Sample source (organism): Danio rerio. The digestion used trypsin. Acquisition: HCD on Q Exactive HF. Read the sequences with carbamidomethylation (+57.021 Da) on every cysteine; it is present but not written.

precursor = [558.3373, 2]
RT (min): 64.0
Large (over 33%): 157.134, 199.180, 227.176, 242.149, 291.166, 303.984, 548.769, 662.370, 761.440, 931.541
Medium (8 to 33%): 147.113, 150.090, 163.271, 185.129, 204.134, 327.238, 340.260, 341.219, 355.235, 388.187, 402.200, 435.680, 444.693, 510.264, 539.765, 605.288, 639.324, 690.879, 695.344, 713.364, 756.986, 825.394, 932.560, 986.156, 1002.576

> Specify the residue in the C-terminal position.
K, lysine.

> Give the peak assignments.
y9 at 931.541, b3 at 242.149, y7 at 761.440, y6 at 662.370, a2 at 157.134, y1 at 147.113, y10 at 1002.576, b2 at 185.129, b4 at 355.235, a4 at 327.238, internal-AGLV at 341.219

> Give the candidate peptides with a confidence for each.
LAGLVSVTEVK
Assignment confidence: 99%